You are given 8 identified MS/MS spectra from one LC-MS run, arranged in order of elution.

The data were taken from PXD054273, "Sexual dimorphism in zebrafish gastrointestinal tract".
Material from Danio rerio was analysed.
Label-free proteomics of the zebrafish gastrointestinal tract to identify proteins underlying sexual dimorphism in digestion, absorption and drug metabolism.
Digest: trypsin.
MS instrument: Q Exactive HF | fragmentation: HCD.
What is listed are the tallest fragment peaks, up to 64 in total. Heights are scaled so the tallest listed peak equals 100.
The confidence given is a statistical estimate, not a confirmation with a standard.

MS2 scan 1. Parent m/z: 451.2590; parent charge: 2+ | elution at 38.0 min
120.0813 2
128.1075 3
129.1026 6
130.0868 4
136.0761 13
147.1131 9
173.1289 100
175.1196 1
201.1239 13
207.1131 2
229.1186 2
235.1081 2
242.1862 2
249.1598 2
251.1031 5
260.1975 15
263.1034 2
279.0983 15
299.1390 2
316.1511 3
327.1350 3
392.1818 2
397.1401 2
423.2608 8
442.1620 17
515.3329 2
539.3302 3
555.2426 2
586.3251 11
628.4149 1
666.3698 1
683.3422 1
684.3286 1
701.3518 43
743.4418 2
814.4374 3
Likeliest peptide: ASDLLNLR - 90%
PTMs: none; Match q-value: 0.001
Peak labels:
120.0813 2 none
128.1075 3 none
129.1026 6 none
130.0868 4 none
136.0761 13 none
147.1131 9 none
173.1289 100 none
175.1196 1 y1
201.1239 13 none
207.1131 2 none
229.1186 2 none
235.1081 2 none
242.1862 2 none
249.1598 2 none
251.1031 5 none
260.1975 15 none
263.1034 2 none
279.0983 15 none
299.1390 2 none
316.1511 3 none
327.1350 3 none
392.1818 2 none
397.1401 2 none
423.2608 8 none
442.1620 17 none
515.3329 2 y4
539.3302 3 none
555.2426 2 none
586.3251 11 none
628.4149 1 y5
666.3698 1 none
683.3422 1 none
684.3286 1 none
701.3518 43 none
743.4418 2 y6
814.4374 3 none

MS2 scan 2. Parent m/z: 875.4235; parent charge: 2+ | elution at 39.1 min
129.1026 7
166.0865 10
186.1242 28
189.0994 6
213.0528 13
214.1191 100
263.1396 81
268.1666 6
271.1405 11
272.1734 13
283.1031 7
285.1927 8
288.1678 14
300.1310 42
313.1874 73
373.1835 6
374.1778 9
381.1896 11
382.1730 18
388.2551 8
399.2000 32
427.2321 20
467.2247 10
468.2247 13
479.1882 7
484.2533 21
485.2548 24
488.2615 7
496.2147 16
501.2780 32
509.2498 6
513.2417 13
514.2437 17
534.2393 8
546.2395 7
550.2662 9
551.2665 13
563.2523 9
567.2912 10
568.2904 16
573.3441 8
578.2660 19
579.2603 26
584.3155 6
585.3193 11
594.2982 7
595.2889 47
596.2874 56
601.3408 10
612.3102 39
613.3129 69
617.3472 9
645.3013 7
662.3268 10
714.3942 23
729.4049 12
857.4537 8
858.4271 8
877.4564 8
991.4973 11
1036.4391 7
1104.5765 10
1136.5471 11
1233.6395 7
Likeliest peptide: GC(+57.02)ADNKLNYPPFTPR - 90%
PTMs: carbamidomethylation on C2; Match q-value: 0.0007
Peak labels:
129.1026 7 none
166.0865 10 none
186.1242 28 none
189.0994 6 none
213.0528 13 none
214.1191 100 none
263.1396 81 none
268.1666 6 none
271.1405 11 none
272.1734 13 y2
283.1031 7 none
285.1927 8 none
288.1678 14 none
300.1310 42 none
313.1874 73 none
373.1835 6 none
374.1778 9 none
381.1896 11 none
382.1730 18 none
388.2551 8 none
399.2000 32 none
427.2321 20 none
467.2247 10 none
468.2247 13 none
479.1882 7 none
484.2533 21 none
485.2548 24 none
488.2615 7 none
496.2147 16 none
501.2780 32 none
509.2498 6 none
513.2417 13 none
514.2437 17 none
534.2393 8 none
546.2395 7 none
550.2662 9 none
551.2665 13 none
563.2523 9 none
567.2912 10 none
568.2904 16 none
573.3441 8 none
578.2660 19 none
579.2603 26 none
584.3155 6 none
585.3193 11 none
594.2982 7 none
595.2889 47 none
596.2874 56 none
601.3408 10 none
612.3102 39 none
613.3129 69 none
617.3472 9 y5
645.3013 7 none
662.3268 10 none
714.3942 23 y6
729.4049 12 none
857.4537 8 none
858.4271 8 none
877.4564 8 y7
991.4973 11 y8
1036.4391 7 b9
1104.5765 10 y9
1136.5471 11 none
1233.6395 7 none

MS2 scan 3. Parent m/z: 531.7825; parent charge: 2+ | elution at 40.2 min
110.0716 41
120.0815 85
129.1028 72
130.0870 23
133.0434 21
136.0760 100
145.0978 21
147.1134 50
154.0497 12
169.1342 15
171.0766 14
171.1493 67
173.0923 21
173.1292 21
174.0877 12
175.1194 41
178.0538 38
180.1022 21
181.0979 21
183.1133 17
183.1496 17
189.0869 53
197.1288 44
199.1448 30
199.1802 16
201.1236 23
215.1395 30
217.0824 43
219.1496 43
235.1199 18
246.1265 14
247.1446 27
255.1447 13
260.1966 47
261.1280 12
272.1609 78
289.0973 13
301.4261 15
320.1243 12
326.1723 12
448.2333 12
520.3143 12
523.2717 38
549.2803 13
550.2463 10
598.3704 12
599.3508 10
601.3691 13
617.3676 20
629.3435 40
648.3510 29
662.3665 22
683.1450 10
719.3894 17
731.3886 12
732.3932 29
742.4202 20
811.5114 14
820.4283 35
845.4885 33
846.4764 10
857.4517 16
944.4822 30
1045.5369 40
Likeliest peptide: ELTASIC(+57.02)LR - 90%
PTMs: carbamidomethylation on C7; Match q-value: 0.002
Peak labels:
110.0716 41 none
120.0815 85 none
129.1028 72 none
130.0870 23 none
133.0434 21 Imm-C(cam)
136.0760 100 none
145.0978 21 none
147.1134 50 none
154.0497 12 none
169.1342 15 none
171.0766 14 none
171.1493 67 none
173.0923 21 none
173.1292 21 none
174.0877 12 none
175.1194 41 y1
178.0538 38 none
180.1022 21 none
181.0979 21 none
183.1133 17 none
183.1496 17 none
189.0869 53 none
197.1288 44 none
199.1448 30 none
199.1802 16 none
201.1236 23 none
215.1395 30 a2
217.0824 43 none
219.1496 43 none
235.1199 18 none
246.1265 14 none
247.1446 27 none
255.1447 13 none
260.1966 47 none
261.1280 12 none
272.1609 78 none
289.0973 13 none
301.4261 15 none
320.1243 12 none
326.1723 12 b3-H2O
448.2333 12 y3
520.3143 12 none
523.2717 38 parent-NH3^2+
549.2803 13 none
550.2463 10 none
598.3704 12 none
599.3508 10 none
601.3691 13 none
617.3676 20 none
629.3435 40 none
648.3510 29 y5
662.3665 22 none
683.1450 10 none
719.3894 17 y6
731.3886 12 none
732.3932 29 none
742.4202 20 none
811.5114 14 none
820.4283 35 y7
845.4885 33 none
846.4764 10 none
857.4517 16 none
944.4822 30 none
1045.5369 40 none

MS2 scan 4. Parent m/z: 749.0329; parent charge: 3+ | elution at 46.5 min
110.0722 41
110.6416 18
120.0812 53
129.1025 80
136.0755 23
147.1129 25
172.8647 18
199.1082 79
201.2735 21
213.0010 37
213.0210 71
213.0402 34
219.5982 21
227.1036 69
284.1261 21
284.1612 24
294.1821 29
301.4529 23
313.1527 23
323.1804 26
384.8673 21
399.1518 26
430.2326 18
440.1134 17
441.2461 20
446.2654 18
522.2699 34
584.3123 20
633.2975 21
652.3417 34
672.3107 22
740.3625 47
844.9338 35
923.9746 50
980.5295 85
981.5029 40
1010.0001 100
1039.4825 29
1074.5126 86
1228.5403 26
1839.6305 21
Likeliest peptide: PEGDSAGESIHGKPSAIGNFFK - 90%
PTMs: none; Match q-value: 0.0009
Peak labels:
110.0722 41 Imm-H
110.6416 18 none
120.0812 53 Imm-F
129.1025 80 y1-H2O
136.0755 23 none
147.1129 25 y1
172.8647 18 none
199.1082 79 a2
201.2735 21 none
213.0010 37 none
213.0210 71 none
213.0402 34 none
219.5982 21 none
227.1036 69 b2
284.1261 21 b3
284.1612 24 none
294.1821 29 y2
301.4529 23 none
313.1527 23 none
323.1804 26 int HGK
384.8673 21 none
399.1518 26 b4
430.2326 18 none
440.1134 17 none
441.2461 20 y3
446.2654 18 none
522.2699 34 none
584.3123 20 none
633.2975 21 b13^2+
652.3417 34 none
672.3107 22 none
740.3625 47 none
844.9338 35 y16^2+
923.9746 50 y18^2+
980.5295 85 y9
981.5029 40 y19^2+
1010.0001 100 y20^2+
1039.4825 29 none
1074.5126 86 y21^2+
1228.5403 26 none
1839.6305 21 none

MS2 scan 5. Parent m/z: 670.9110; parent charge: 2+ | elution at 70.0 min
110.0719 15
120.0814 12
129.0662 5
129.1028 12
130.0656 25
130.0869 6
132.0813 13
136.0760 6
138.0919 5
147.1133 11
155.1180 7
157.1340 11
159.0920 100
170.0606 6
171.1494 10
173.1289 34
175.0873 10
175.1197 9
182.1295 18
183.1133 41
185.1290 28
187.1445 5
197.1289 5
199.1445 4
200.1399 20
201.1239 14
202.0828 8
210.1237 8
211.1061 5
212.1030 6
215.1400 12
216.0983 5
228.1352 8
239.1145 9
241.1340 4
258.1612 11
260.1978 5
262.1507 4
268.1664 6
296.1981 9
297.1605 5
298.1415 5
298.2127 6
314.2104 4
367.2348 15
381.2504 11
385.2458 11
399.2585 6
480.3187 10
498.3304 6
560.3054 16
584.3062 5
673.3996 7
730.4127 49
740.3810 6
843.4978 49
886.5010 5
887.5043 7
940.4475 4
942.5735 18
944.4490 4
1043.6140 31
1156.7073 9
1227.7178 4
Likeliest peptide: IAITVIGIGNEIK - 99%
PTMs: none; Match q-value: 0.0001
Peak labels:
110.0719 15 none
120.0814 12 none
129.0662 5 none
129.1028 12 y1-H2O
130.0656 25 none
130.0869 6 y1-NH3
132.0813 13 none
136.0760 6 none
138.0919 5 none
147.1133 11 y1
155.1180 7 none
157.1340 11 a2
159.0920 100 none
170.0606 6 none
171.1494 10 none
173.1289 34 none
175.0873 10 none
175.1197 9 none
182.1295 18 none
183.1133 41 none
185.1290 28 b2
187.1445 5 none
197.1289 5 none
199.1445 4 none
200.1399 20 none
201.1239 14 none
202.0828 8 none
210.1237 8 none
211.1061 5 none
212.1030 6 none
215.1400 12 none
216.0983 5 none
228.1352 8 int GIG
239.1145 9 none
241.1340 4 none
258.1612 11 none
260.1978 5 y2
262.1507 4 none
268.1664 6 none
296.1981 9 int ITV-H2O
297.1605 5 none
298.1415 5 none
298.2127 6 b3
314.2104 4 int ITV
367.2348 15 none
381.2504 11 b4-H2O
385.2458 11 int AITV
399.2585 6 b4
480.3187 10 b5-H2O
498.3304 6 b5
560.3054 16 y5
584.3062 5 none
673.3996 7 none
730.4127 49 y7
740.3810 6 none
843.4978 49 y8
886.5010 5 none
887.5043 7 none
940.4475 4 none
942.5735 18 y9
944.4490 4 none
1043.6140 31 y10
1156.7073 9 y11
1227.7178 4 none

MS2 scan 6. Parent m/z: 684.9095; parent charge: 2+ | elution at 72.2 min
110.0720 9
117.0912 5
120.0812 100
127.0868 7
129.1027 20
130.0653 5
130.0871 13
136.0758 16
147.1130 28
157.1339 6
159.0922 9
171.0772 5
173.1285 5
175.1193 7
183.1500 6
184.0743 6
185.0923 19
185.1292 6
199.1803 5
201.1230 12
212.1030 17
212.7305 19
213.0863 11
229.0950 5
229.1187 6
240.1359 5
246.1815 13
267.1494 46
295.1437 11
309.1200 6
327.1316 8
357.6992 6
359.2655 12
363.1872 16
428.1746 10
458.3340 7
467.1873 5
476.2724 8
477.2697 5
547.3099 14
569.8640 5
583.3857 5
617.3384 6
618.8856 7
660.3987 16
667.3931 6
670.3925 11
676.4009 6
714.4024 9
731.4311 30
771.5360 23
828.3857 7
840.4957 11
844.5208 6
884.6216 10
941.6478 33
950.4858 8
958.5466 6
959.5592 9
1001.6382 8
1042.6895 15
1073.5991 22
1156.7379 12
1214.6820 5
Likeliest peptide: DPNTGLSLLVIVK - 99%
PTMs: none; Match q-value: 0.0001
Peak labels:
110.0720 9 none
117.0912 5 none
120.0812 100 none
127.0868 7 none
129.1027 20 y1-H2O
130.0653 5 none
130.0871 13 y1-NH3
136.0758 16 none
147.1130 28 y1
157.1339 6 none
159.0922 9 none
171.0772 5 none
173.1285 5 none
175.1193 7 none
183.1500 6 none
184.0743 6 none
185.0923 19 a2
185.1292 6 none
199.1803 5 none
201.1230 12 none
212.1030 17 none
212.7305 19 none
213.0863 11 b2
229.0950 5 none
229.1187 6 none
240.1359 5 none
246.1815 13 y2
267.1494 46 none
295.1437 11 none
309.1200 6 b3-H2O
327.1316 8 b3
357.6992 6 none
359.2655 12 y3
363.1872 16 none
428.1746 10 b4
458.3340 7 y4
467.1873 5 b5-H2O
476.2724 8 none
477.2697 5 none
547.3099 14 none
569.8640 5 y11-H2O^2+
583.3857 5 none
617.3384 6 none
618.8856 7 y12-NH3^2+
660.3987 16 none
667.3931 6 none
670.3925 11 none
676.4009 6 parent-NH3^2+
714.4024 9 none
731.4311 30 none
771.5360 23 y7
828.3857 7 none
840.4957 11 none
844.5208 6 none
884.6216 10 y8
941.6478 33 y9
950.4858 8 none
958.5466 6 none
959.5592 9 none
1001.6382 8 none
1042.6895 15 y10
1073.5991 22 none
1156.7379 12 y11
1214.6820 5 none
Probably mixed in: FFNNLALALSEK (2+), giving 295.1437: b2; 363.1872: y3; 476.2724: y4; 547.3099: y5; 660.3987: y6; 731.4311: y7; 844.5208: y8

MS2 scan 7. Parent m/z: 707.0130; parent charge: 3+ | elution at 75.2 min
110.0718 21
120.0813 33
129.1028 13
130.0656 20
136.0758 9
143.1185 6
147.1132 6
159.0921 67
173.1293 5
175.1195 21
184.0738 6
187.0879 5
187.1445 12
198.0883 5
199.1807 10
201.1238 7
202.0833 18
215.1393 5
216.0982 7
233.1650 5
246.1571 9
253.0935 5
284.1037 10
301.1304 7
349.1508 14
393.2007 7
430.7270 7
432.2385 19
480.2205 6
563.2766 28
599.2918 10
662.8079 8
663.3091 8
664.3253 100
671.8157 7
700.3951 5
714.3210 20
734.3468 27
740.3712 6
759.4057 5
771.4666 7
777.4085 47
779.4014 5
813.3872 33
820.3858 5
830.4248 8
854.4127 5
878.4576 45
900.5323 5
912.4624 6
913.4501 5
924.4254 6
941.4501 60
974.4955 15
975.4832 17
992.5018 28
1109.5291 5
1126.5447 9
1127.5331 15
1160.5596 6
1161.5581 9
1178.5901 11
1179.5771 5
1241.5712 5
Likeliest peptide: SNFLHDVQWNTLTMWAR - 99%
PTMs: none; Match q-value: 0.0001
Peak labels:
110.0718 21 Imm-H
120.0813 33 Imm-F
129.1028 13 none
130.0656 20 none
136.0758 9 none
143.1185 6 none
147.1132 6 none
159.0921 67 Imm-W
173.1293 5 none
175.1195 21 y1
184.0738 6 b2-H2O
187.0879 5 none
187.1445 12 int TL-CO
198.0883 5 int NT-H2O
199.1807 10 none
201.1238 7 none
202.0833 18 b2
215.1393 5 int TL
216.0982 7 int NT
233.1650 5 none
246.1571 9 y2
253.0935 5 int HD
284.1037 10 none
301.1304 7 int WN
349.1508 14 b3
393.2007 7 none
430.7270 7 y7-H2O^2+
432.2385 19 y3
480.2205 6 int HDVQ
563.2766 28 y4
599.2918 10 b5
662.8079 8 b11-H2O^2+
663.3091 8 b11-NH3^2+
664.3253 100 y5
671.8157 7 b11^2+
700.3951 5 none
714.3210 20 b6
734.3468 27 none
740.3712 6 none
759.4057 5 y6-H2O
771.4666 7 none
777.4085 47 y6
779.4014 5 none
813.3872 33 b7
820.3858 5 y13-H2O^2+
830.4248 8 none
854.4127 5 none
878.4576 45 y7
900.5323 5 none
912.4624 6 none
913.4501 5 a8
924.4254 6 b8-NH3
941.4501 60 b8
974.4955 15 y8-H2O
975.4832 17 y8-NH3
992.5018 28 y8
1109.5291 5 b9-H2O
1126.5447 9 none
1127.5331 15 b9
1160.5596 6 y9-H2O
1161.5581 9 y9-NH3
1178.5901 11 y9
1179.5771 5 none
1241.5712 5 b10

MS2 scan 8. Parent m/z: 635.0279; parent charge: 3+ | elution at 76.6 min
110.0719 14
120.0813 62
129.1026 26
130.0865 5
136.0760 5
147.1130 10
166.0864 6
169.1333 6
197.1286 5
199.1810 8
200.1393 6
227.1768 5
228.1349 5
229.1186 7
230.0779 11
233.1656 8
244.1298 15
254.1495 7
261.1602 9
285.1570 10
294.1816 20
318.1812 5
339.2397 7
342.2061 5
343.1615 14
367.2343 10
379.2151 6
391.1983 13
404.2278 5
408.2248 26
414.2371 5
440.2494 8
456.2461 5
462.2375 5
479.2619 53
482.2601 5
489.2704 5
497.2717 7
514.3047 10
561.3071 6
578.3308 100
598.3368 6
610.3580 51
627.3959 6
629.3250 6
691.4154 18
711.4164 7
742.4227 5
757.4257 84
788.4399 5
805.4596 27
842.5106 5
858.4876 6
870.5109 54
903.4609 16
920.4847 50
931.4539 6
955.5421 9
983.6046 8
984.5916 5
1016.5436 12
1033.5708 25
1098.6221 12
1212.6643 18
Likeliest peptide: KDPVGLFLLDNIVANFK - 99%
PTMs: none; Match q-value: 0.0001
Peak labels:
110.0719 14 none
120.0813 62 Imm-F
129.1026 26 y1-H2O
130.0865 5 y1-NH3
136.0760 5 none
147.1130 10 y1
166.0864 6 none
169.1333 6 int PV-CO
197.1286 5 int PV
199.1810 8 int LL-CO
200.1393 6 int NI-CO
227.1768 5 int LL
228.1349 5 int NI
229.1186 7 int LD
230.0779 11 int DN
233.1656 8 int LF-CO
244.1298 15 b2
254.1495 7 int PVG
261.1602 9 int LF
285.1570 10 int VAN
294.1816 20 y2
318.1812 5 int GLF
339.2397 7 none
342.2061 5 none
343.1615 14 int LDN
367.2343 10 int PVGL
379.2151 6 b7^2+
391.1983 13 y3-NH3
404.2278 5 none
408.2248 26 y3
414.2371 5 none
440.2494 8 b4
456.2461 5 int LLDN
462.2375 5 y4-NH3
479.2619 53 y4
482.2601 5 none
489.2704 5 int FLLD
497.2717 7 b5
514.3047 10 int PVGLF
561.3071 6 y5-NH3
578.3308 100 y5
598.3368 6 none
610.3580 51 b6
627.3959 6 none
629.3250 6 none
691.4154 18 y6
711.4164 7 none
742.4227 5 none
757.4257 84 b7
788.4399 5 none
805.4596 27 y7
842.5106 5 a8
858.4876 6 none
870.5109 54 b8
903.4609 16 y8-NH3
920.4847 50 y8
931.4539 6 none
955.5421 9 none
983.6046 8 none
984.5916 5 none
1016.5436 12 y9-NH3
1033.5708 25 y9
1098.6221 12 b10
1212.6643 18 b11